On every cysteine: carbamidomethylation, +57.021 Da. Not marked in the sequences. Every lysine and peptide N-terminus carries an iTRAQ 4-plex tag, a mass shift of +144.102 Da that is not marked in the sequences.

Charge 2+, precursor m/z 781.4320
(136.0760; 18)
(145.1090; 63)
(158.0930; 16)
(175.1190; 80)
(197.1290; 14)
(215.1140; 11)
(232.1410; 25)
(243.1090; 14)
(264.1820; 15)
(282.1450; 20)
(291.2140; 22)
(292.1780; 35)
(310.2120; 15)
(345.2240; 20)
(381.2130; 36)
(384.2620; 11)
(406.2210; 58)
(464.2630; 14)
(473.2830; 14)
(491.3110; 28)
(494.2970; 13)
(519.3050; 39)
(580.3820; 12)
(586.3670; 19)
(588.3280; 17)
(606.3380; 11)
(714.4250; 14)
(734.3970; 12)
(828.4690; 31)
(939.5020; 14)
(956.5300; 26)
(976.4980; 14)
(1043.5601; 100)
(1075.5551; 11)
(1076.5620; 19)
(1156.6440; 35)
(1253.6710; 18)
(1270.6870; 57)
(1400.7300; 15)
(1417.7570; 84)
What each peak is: 175.1190 (y1 +R), 232.1410 (y2 +G), 345.2240 (y3 +I), 473.2830 (y4 +Q), 586.3670 (y5 +L), 714.4250 (y6 +Q), 828.4690 (y7 +N), 956.5300 (y8 +Q), 1043.5601 (y9 +S), 1156.6440 (y10 +L), 1270.6870 (y11 +N), 292.1780 (b1 +F), 406.2210 (b2 +N), 519.3050 (b3 +L), 606.3380 (b4 +S), 734.3970 (b5 +Q), 976.4980 (b7 +NQ), 158.0930 (y1-NH3), 215.1140 (y2-NH3), 939.5020 (y8-NH3), 1253.6710 (y11-NH3), 588.3280 (b4-H2O), 264.1820 (a1), 491.3110 (a3), 243.1090 (int(QN)), 145.1090 (intact tag)
ID: FNLSQNQLQIGR
Confidence: 0.99
Modifications: only the fixed ones
Monoisotopic mass: 1560.8494 Da
Precursor error: +0.0 ppm
Intensity explained: 72%
Backbone bonds with an ion: 11 of 11
Source protein: Actin-like 11 (Actl11, Q9D5V1)
Species: Mus musculus

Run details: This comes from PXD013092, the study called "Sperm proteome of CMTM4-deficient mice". The sample was sourced from Mus musculus. The sample: material: sperm; itraq mix: Cmtm4 knockout and wild type. Enzyme used for proteolysis: trypsin. These spectra were measured on Q Exactive.